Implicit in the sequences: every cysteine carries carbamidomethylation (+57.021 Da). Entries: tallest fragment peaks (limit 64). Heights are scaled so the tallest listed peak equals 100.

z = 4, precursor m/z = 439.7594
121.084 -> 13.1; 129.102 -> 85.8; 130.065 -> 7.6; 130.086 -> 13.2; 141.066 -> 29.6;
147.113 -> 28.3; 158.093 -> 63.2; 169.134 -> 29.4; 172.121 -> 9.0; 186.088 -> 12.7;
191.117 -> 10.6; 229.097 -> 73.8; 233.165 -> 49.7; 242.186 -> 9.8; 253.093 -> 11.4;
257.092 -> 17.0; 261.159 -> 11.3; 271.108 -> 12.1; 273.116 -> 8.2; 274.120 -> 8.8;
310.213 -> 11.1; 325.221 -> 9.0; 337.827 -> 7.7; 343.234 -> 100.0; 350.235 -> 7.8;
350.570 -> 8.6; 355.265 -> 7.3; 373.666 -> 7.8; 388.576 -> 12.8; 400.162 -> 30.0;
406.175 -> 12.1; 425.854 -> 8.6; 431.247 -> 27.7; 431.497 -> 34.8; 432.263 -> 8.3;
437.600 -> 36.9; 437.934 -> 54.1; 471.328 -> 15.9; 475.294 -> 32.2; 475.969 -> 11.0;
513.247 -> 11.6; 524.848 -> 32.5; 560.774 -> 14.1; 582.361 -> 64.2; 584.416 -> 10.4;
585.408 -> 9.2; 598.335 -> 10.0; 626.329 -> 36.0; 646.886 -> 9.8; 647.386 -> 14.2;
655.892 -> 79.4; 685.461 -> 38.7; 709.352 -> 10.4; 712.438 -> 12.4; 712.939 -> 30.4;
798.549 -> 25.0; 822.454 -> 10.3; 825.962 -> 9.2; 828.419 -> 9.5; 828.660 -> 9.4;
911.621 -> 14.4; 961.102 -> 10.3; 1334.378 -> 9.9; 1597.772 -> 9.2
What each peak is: {"129.102": "y1-H2O", "130.086": "y1-NH3", "147.113": "y1", "158.093": "a2", "172.121": "y3++", "186.088": "b2", "233.165": "int. FL-CO", "242.186": "int. LK", "253.093": "int. DH", "261.159": "int. FL", "343.234": "y3", "350.235": "y9+++", "350.570": "y9+++ M+1", "388.576": "y10+++", "400.162": "int. FDH", "437.600": "y11+++", "437.934": "y11+++ M+1", "471.328": "y4", "475.294": "y12+++", "513.247": "int. LFDH", "524.848": "y9++", "582.361": "y10++", "584.416": "y5", "646.886": "y11-H2O++", "647.386": "y11-NH3++", "655.892": "y11++", "685.461": "y6", "712.438": "y12++", "798.549": "y7"}
Matches:
- NAFLFDHLLTLKPVK (secure)
Mods: none
Calculated mass: 1755.0083 Da
Error: +0.1 ppm
Protein match: Eukaryotic translation initiation factor 3 subunit M (EIF3M, Q7L2H7)
Observed mass: 1755.008 Da
Stretches of unproven order: N1-A2, H7-L8, P13-V14

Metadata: This sample is of Homo sapiens origin. Sample details: run type: fraction series; strain: Hep3B; material: cells; health: hepatocellular carcinoma; method: Q Exactive, data-dependent LC-MS/MS; fraction: fraction 21. These are HCD spectra.